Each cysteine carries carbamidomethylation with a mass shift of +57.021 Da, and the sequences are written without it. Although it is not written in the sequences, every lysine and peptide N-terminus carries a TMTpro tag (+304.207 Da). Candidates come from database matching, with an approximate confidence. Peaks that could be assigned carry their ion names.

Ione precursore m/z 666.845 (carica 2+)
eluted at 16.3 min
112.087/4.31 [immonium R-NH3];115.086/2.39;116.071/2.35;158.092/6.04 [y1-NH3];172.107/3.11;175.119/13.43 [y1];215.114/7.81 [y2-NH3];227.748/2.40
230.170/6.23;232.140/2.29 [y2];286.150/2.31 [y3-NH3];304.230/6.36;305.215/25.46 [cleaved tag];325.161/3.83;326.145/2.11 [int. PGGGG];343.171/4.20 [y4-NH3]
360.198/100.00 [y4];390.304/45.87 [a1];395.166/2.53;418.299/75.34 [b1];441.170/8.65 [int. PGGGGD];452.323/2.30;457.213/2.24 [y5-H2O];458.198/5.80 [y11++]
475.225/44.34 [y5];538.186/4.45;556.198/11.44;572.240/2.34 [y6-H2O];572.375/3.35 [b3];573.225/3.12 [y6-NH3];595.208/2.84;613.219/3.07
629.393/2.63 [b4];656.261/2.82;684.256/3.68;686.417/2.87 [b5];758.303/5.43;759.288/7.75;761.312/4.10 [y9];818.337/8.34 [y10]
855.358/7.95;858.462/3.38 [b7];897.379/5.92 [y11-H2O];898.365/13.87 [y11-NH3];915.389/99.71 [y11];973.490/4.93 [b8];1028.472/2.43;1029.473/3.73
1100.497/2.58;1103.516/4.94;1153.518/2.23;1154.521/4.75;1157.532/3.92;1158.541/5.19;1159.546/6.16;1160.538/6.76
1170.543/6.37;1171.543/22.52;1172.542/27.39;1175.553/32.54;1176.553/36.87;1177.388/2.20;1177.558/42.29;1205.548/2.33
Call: LPGGGGDDGAGR (prob. 99%)
Modifications: only the fixed ones | Molecular formula: C48[13C]7H90N16[15N]2O20 | Bond coverage: 9 of 11 | Source protein: Uncharacterized protein C9orf40 (C9orf40, Q8IXQ3) | Residues: 117-128 | Protein's organism: Homo sapiens | Neutral mass: 1331.675 Da | Residues whose order the peaks leave open: G6-D7, G9-A10

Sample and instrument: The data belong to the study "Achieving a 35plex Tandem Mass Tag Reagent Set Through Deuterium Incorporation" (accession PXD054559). The sample was obtained from Homo sapiens. Conditions of this sample: material: cells. The proteins underwent trypsin digestion. Ion dissociation was performed by HCD.